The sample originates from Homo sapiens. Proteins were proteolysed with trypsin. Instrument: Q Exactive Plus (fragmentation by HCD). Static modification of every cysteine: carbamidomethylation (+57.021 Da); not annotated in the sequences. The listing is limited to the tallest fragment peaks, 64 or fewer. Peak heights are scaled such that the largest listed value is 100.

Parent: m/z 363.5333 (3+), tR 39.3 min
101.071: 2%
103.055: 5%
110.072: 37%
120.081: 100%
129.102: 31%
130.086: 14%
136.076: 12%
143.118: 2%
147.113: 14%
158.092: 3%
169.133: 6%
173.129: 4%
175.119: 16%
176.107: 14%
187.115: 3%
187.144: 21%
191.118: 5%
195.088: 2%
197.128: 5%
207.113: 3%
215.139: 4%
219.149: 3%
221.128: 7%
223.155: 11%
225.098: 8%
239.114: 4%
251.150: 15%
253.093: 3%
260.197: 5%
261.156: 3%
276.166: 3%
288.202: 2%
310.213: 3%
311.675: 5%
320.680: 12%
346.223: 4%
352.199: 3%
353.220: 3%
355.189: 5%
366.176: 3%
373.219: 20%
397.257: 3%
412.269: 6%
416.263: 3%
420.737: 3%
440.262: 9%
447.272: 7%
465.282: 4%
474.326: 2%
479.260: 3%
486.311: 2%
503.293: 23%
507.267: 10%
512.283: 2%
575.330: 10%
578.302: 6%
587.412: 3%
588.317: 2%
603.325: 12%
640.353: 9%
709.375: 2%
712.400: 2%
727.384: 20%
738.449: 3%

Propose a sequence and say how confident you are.
#1 FTLSHSQLR 99%

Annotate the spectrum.
120.081 is F immonium, 110.072 is H immonium, 503.293 is y(4), 187.144 is internal TL-CO, 727.384 is y(6), 175.119 is y(1), 320.680 is y(5)(2+), 640.353 is y(5), 225.098 is internal SH, 221.128 is a(2), 311.675 is y(5)-H2O(2+), 355.189 is y(6)-H2O(2+), 197.128 is internal TL-H2O, 215.139 is internal TL, 158.092 is y(1)-NH3, 416.263 is y(3), 420.737 is y(7)(2+), 101.071 is Q immonium, 709.375 is y(6)-H2O, 288.202 is y(2)

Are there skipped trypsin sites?
Missed sites: 0.

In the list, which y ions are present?
y1, y2, y3, y4, y5, y6 and y7.

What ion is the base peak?
m/z 120.081 is F immonium: the immonium ion of phenylalanine.

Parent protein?
E1A-binding protein p400 (EP400, Q96L91), residues 1635 to 1643.